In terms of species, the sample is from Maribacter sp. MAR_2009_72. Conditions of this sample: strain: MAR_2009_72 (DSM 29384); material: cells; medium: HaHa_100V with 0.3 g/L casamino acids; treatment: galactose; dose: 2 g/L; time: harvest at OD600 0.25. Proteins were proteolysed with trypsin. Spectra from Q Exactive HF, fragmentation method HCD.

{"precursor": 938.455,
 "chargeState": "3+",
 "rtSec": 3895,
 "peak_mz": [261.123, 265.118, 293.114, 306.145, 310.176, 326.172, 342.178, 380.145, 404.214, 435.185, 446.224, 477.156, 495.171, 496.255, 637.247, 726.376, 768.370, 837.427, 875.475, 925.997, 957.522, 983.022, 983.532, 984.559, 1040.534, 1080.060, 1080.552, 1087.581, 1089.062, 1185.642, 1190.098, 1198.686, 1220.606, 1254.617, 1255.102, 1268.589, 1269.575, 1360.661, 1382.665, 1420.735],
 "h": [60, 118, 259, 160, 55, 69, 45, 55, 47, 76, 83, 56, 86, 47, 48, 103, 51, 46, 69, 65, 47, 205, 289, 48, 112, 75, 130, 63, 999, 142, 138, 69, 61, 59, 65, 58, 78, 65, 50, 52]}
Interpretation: AAYESDPDNTFLIRPNLQGTNWYK [0.90]
Elemental formula: C127H185N33O40
Calculated mass: 2812.3457 Da
Matched intensity: 72%
Bonds covered: 11 of 23
Measured neutral mass: 2812.343 Da
Residues whose order the peaks leave open: A1-Y3, S5-D6, F11-R14, P15-Q18, G19-N21, Y23-K24
Annotated peaks: 310.176 y2 | 496.255 y3 | 768.370 y6 | 1220.606 y10 | 875.475 y14++ | 925.997 y15++ | 983.022 y16++ | 1040.534 y17++ | 1089.062 y18++ | 1190.098 y20++ | 1254.617 y21++ | 306.145 b3 | 435.185 b4 | 637.247 b6 | 1080.060 y18-H2O++ | 1080.552 y18-NH3++ | 265.118 int. YE-CO | 293.114 int. YE | 380.145 int. YES | 495.171 int. YESD | 983.532 y16++ isotope